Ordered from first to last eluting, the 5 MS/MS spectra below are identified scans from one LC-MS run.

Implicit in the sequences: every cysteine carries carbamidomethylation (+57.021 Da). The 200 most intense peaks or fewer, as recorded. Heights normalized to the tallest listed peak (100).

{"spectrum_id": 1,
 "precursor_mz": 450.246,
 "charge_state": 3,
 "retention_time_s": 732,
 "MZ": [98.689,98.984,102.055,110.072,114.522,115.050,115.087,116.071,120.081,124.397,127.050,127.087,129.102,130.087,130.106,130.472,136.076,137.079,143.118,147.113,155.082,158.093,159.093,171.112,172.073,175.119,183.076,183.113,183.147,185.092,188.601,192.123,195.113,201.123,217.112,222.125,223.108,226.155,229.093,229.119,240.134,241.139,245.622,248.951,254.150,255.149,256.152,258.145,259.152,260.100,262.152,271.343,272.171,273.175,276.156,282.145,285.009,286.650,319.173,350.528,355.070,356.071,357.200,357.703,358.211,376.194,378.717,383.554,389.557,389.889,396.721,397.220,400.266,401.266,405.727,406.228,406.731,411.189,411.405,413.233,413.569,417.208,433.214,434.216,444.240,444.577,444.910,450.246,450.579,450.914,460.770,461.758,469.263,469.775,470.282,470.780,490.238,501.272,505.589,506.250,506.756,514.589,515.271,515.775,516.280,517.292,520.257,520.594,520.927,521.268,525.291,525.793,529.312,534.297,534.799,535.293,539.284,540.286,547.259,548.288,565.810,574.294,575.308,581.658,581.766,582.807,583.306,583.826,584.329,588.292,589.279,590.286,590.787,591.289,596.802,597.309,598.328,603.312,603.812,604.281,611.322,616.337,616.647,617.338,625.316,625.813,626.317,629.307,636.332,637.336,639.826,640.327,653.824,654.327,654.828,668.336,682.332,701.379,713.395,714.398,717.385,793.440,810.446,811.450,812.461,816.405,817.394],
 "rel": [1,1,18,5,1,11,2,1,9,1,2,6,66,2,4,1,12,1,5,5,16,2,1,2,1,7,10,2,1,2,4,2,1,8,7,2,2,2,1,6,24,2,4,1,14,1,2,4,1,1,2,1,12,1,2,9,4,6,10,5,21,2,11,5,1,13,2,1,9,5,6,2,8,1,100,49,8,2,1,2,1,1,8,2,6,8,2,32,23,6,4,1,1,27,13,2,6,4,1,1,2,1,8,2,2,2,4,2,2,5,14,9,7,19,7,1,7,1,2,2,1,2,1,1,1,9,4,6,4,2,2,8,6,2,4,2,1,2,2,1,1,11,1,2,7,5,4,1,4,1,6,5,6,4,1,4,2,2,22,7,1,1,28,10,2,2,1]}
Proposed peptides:
1) [Gln->pyro-Glu]-QAVEKPPSEKPR (high)
Fragment annotation: 102.055 [imm E], 143.118 [int AV-CO], 155.082 [a2+], 158.093 [y1-NH3+], 171.112 [int AV], 175.119 [y1+], 183.076 [b2+], 185.092 [int PS], 192.123 [y3-NH3++], 195.113 [int PP], 201.123 [int VE-CO], 226.155 [int KP], 229.119 [int VE], 240.134 [int EK-H2O], 241.139 [int EK-H2O isotope], 254.150 [a3+], 256.152 [y4-H2O++], 258.145 [int EK], 272.171 [y2+], 273.175 [y2+ isotope], 282.145 [b3+], 357.200 [y6++], 357.703 [y6++ isotope], 389.557 [y10+++], 389.889 [y10+++ isotope], 396.721 [y7-H2O++], 397.220 [y7-H2O++ isotope], 400.266 [y3+], 401.266 [y3+ isotope], 405.727 [y7++], 406.228 [y7++ isotope], 406.731 [y7++ 2nd isotope], 411.189 [b4+], 413.233 [y11+++], 413.569 [y11+++ isotope], 444.240 [prec-H2O+++], 444.577 [prec-H2O+++ isotope], 444.910 [prec-H2O+++ 2nd isotope], 450.246 [prec+++], 450.579 [prec+++ isotope], 450.914 [prec+++ 2nd isotope], 460.770 [y8-H2O++], 469.775 [y8++], 521.268 [b5-H2O+], 525.291 [y9-H2O++], 525.793 [y9-H2O++ isotope], 529.312 [y4+], 534.297 [y9++], 534.799 [y9++ isotope], 539.284 [b5+], 540.286 [b5+ isotope], 583.826 [y10++], 584.329 [y10++ isotope], 598.328 [y5-H2O+], 616.337 [y5+], 617.338 [y5+ isotope], 636.332 [b6+], 637.336 [b6+ isotope], 713.395 [y6+], 714.398 [y6+ isotope], 810.446 [y7+], 811.450 [y7+ isotope]

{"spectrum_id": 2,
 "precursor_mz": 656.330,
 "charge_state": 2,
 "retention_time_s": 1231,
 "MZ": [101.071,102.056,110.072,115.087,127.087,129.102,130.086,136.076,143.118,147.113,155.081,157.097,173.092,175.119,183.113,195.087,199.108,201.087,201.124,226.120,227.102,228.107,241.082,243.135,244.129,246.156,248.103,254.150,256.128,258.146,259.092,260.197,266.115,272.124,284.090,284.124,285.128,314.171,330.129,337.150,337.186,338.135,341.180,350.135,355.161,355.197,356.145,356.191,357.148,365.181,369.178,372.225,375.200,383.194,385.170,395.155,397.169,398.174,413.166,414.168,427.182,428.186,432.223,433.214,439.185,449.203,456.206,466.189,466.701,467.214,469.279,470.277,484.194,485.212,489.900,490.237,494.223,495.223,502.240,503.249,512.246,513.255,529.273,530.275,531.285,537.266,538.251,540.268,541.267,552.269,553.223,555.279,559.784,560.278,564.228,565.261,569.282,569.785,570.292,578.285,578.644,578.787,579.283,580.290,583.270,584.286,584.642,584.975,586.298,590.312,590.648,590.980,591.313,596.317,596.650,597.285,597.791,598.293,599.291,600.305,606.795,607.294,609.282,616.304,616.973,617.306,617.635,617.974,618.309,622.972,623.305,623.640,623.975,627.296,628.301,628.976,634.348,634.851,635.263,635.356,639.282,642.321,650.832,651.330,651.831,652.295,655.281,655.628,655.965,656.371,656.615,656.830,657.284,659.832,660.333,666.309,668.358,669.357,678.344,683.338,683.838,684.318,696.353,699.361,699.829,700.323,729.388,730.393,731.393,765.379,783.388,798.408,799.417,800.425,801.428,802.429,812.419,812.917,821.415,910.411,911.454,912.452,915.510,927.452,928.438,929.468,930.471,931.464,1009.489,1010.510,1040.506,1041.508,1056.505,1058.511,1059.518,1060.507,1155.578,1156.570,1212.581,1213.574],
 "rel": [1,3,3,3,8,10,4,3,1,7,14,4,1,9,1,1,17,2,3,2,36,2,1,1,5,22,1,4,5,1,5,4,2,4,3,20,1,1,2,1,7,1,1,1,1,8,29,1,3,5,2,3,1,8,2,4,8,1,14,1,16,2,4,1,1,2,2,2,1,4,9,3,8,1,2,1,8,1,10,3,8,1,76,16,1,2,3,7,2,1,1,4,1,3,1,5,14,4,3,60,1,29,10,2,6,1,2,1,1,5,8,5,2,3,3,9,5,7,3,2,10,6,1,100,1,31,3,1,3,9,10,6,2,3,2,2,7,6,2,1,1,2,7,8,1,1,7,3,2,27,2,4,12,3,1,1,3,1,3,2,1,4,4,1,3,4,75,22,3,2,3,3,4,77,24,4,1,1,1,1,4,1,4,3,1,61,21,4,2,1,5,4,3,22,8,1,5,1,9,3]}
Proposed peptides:
1) VGPEEALSPGEAR (high)
Fragment annotation: 102.056 [imm E], 127.087 [int GP-CO], 129.102 [a2+], 155.081 [int GP], 157.097 [b2+], 173.092 [int EA-CO], 175.119 [y1+], 183.113 [int LS-H2O], 199.108 [int PE-CO], 201.087 [int EA], 201.124 [int LS], 227.102 [int PE], 228.107 [int PE isotope], 241.082 [int EE-H2O], 246.156 [y2+], 254.150 [b3+], 259.092 [int EE], 266.115 [int GPE-H2O], 284.124 [int GPE], 285.128 [int GPE isotope], 314.171 [int EAL], 330.129 [int EEA], 338.135 [int PEE-H2O], 355.161 [int PGEA], 355.197 [a4+], 356.145 [int PEE], 356.191 [y7-H2O++], 357.148 [int PEE isotope], 365.181 [b4-H2O+], 375.200 [y3+], 383.194 [b4+], 413.166 [int GPEE], 414.168 [int GPEE isotope], 427.182 [int PEEA], 428.186 [int PEEA isotope], 432.223 [y4+], 494.223 [b5-H2O+], 495.223 [b5-H2O+ isotope], 512.246 [y5-NH3+], 529.273 [y5+], 530.275 [y5+ isotope], 540.268 [int PEEAL], 541.267 [int PEEAL isotope], 555.279 [a6+], 565.261 [b6-H2O+], 569.282 [y11-H2O++], 569.785 [y11-H2O++ isotope], 570.292 [y11-H2O++ 2nd isotope], 578.285 [y11++], 578.787 [y11++ isotope], 579.283 [y11++ 2nd isotope], 583.270 [b6+], 606.795 [y12++], 607.294 [y12++ isotope], 616.304 [y6+], 617.306 [y6+ isotope], 618.309 [y6+ 2nd isotope], 627.296 [int PEEALS], 628.301 [int PEEALS isotope], 668.358 [a7+], 669.357 [a7+ isotope], 678.344 [b7-H2O+], 696.353 [b7+], 729.388 [y7+], 730.393 [y7+ isotope], 731.393 [y7+ 2nd isotope], 765.379 [b8-H2O+], 783.388 [b8+], 800.425 [y8+], 801.428 [y8+ isotope], 802.429 [y8+ 2nd isotope], 911.454 [y9-H2O+], 912.452 [y9-H2O+ isotope], 929.468 [y9+], 930.471 [y9+ isotope], 1040.506 [y10-H2O+], 1041.508 [y10-H2O+ isotope], 1058.511 [y10+], 1059.518 [y10+ isotope], 1212.581 [y12+], 1213.574 [y12+ isotope]

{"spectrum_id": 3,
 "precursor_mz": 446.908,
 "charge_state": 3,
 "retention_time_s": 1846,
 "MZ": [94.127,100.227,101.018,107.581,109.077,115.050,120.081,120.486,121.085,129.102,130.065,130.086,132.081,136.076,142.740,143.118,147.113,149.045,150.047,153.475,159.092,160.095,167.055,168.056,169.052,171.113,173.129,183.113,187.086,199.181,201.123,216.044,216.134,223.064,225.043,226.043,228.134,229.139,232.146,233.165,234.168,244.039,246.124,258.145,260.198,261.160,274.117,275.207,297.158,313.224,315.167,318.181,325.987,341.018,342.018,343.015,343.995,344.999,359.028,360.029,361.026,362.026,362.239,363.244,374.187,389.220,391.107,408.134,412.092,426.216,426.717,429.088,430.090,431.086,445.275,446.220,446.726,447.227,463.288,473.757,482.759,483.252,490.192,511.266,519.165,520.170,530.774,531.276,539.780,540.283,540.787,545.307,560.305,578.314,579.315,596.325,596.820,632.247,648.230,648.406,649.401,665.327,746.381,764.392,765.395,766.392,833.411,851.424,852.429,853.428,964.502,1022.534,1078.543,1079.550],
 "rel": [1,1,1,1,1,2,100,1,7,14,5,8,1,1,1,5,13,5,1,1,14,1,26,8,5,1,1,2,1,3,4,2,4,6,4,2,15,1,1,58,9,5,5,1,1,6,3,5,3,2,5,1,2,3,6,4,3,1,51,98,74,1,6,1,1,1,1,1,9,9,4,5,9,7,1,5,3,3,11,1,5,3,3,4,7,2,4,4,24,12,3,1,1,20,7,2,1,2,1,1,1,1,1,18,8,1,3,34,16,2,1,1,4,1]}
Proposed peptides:
1) FIGGLSWDTSKK (high)
Fragment annotation: 115.050 [int GG], 120.081 [imm F], 121.085 [imm F isotope], 129.102 [y1-H2O+], 130.086 [y1-NH3+], 143.118 [int IG-CO], 147.113 [y1+], 159.092 [imm W], 160.095 [imm W isotope], 171.113 [int IG], 173.129 [int LS-CO], 183.113 [int LS-H2O], 201.123 [int LS], 216.134 [int SK], 228.134 [int IGG], 229.139 [int IGG isotope], 232.146 [y4++], 233.165 [a2+], 234.168 [a2+ isotope], 246.124 [int SW-CO], 258.145 [int GLS], 261.160 [b2+], 274.117 [int SW], 275.207 [y2+], 315.167 [int GGLS], 318.181 [b3+], 362.239 [y3+], 363.244 [y3+ isotope], 374.187 [y6-NH3++], 426.216 [y7++], 426.717 [y7++ isotope], 445.275 [y4-H2O+], 463.288 [y4+], 473.757 [y8-H2O++], 482.759 [y8++], 490.192 [int SWDT], 511.266 [y9++], 530.774 [y10-H2O++], 531.276 [y10-H2O++ isotope], 539.780 [y10++], 540.283 [y10++ isotope], 540.787 [y10++ 2nd isotope], 560.305 [y5-H2O+], 578.314 [y5+], 579.315 [y5+ isotope], 596.325 [y11++], 746.381 [y6-H2O+], 764.392 [y6+], 765.395 [y6+ isotope], 766.392 [y6+ 2nd isotope], 833.411 [y7-H2O+], 851.424 [y7+], 852.429 [y7+ isotope], 853.428 [y7+ 2nd isotope], 964.502 [y8+], 1078.543 [y10+], 1079.550 [y10+ isotope]

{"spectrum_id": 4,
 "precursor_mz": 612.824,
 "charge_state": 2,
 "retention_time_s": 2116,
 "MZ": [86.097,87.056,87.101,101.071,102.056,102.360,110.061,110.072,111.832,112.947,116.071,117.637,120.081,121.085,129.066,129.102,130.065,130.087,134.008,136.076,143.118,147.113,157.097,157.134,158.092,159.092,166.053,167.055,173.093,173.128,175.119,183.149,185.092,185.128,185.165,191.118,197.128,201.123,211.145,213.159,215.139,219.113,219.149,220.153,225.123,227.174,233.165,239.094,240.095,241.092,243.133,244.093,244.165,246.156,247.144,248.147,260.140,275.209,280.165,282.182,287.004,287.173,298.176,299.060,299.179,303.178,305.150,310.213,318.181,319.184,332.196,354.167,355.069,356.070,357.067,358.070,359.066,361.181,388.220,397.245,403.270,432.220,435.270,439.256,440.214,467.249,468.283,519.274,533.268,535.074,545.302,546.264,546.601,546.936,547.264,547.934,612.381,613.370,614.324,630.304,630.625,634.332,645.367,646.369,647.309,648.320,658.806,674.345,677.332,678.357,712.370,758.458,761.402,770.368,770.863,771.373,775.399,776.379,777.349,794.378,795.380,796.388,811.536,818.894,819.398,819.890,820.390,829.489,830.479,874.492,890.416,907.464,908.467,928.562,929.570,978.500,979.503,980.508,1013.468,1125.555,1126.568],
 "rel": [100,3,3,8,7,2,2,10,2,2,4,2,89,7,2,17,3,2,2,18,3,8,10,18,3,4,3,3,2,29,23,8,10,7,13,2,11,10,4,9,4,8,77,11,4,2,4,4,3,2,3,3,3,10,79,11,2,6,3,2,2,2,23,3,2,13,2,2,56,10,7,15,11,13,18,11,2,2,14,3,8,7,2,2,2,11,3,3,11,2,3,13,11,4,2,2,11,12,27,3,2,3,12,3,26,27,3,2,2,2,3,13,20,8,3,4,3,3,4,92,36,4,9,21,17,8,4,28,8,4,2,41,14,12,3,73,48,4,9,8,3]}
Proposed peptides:
1) VFAIFNTEQR (high)
Fragment annotation: 86.097 [imm L/I], 87.056 [imm N], 87.101 [imm L/I isotope], 101.071 [imm Q], 102.056 [imm E], 120.081 [imm F], 121.085 [imm F isotope], 157.134 [int AI-CO], 158.092 [y1-NH3+], 175.119 [y1+], 185.128 [int AI], 191.118 [int FA-CO], 219.113 [int FA], 219.149 [a2+], 220.153 [a2+ isotope], 247.144 [b2+], 248.147 [b2+ isotope], 303.178 [y2+], 318.181 [b3+], 319.184 [b3+ isotope], 332.196 [int FAI], 432.220 [y3+], 533.268 [y4+], 647.309 [y5+], 777.349 [y6-NH3+], 794.378 [y6+], 795.380 [y6+ isotope], 796.388 [y6+ 2nd isotope], 907.464 [y7+], 908.467 [y7+ isotope], 978.500 [y8+], 979.503 [y8+ isotope], 980.508 [y8+ 2nd isotope]

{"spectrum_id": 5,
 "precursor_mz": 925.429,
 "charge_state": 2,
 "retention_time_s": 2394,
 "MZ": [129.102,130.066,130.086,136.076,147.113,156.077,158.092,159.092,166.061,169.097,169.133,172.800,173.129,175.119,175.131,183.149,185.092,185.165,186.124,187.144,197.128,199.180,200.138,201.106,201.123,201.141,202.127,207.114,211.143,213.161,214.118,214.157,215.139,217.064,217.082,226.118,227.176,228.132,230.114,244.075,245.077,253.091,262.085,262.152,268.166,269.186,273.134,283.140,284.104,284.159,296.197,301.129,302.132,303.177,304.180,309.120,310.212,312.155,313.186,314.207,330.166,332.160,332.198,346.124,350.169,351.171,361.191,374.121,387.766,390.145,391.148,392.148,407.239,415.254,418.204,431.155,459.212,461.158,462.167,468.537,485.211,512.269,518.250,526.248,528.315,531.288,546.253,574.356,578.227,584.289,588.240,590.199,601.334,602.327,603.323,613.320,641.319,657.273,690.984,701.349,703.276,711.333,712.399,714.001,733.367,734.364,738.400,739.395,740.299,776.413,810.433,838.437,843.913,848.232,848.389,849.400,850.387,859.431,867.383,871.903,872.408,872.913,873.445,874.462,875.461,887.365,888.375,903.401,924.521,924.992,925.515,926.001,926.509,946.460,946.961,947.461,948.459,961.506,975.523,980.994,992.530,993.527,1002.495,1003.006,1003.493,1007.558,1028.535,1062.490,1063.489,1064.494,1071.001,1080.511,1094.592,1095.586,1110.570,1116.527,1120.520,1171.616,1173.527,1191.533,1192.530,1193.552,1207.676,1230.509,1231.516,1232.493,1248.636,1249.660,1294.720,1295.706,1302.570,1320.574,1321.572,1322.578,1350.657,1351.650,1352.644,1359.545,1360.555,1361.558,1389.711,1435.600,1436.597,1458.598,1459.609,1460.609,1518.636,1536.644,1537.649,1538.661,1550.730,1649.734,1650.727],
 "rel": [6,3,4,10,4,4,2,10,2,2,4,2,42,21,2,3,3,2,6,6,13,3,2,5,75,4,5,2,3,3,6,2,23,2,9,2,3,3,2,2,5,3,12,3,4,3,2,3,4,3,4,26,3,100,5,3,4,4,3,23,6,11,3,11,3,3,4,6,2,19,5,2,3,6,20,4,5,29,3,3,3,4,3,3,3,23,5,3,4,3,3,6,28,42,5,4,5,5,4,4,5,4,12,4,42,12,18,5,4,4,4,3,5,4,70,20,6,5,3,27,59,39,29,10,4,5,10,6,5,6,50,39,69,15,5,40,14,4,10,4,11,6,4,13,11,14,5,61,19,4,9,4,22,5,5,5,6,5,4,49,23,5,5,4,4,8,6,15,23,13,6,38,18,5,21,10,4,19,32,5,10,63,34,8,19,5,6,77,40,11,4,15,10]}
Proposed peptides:
1) SLLTDEEDVDMALDQR (high)
Fragment annotation: 158.092 [y1-NH3+], 173.129 [a2+], 175.119 [y1+], 187.144 [int LT-CO], 197.128 [int LT-H2O], 199.180 [int LL-CO], 201.123 [b2+], 202.127 [b2+ isotope], 215.139 [int LT], 217.082 [int TD], 227.176 [int LL], 245.077 [int DE], 296.197 [b3-H2O+], 303.177 [y2+], 304.180 [y2+ isotope], 312.155 [int LTD-H2O], 314.207 [b3+], 330.166 [int LTD], 346.124 [int TDE], 374.121 [int DEE], 415.254 [b4+], 418.204 [y3+], 459.212 [int LTDE], 512.269 [b5-H2O+], 531.288 [y4+], 602.327 [y5+], 641.319 [b6-H2O+], 733.367 [y6+], 734.364 [y6+ isotope], 848.389 [y7+], 903.401 [b8+], 947.461 [y8+], 948.459 [y8+ isotope], 1062.490 [y9+], 1063.489 [y9+ isotope], 1064.494 [y9+ 2nd isotope], 1173.527 [y10-H2O+], 1191.533 [y10+], 1192.530 [y10+ isotope], 1230.509 [b11-H2O+], 1231.516 [b11-H2O+ isotope], 1302.570 [y11-H2O+], 1320.574 [y11+], 1321.572 [y11+ isotope], 1322.578 [y11+ 2nd isotope], 1435.600 [y12+], 1436.597 [y12+ isotope], 1518.636 [y13-H2O+], 1536.644 [y13+], 1537.649 [y13+ isotope], 1538.661 [y13+ 2nd isotope], 1649.734 [y14+], 1650.727 [y14+ isotope]

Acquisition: In terms of species, the sample is from Homo sapiens. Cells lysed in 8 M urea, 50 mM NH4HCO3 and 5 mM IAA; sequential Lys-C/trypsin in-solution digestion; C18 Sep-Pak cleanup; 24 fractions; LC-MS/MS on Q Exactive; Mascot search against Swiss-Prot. Fragment ions were generated by HCD.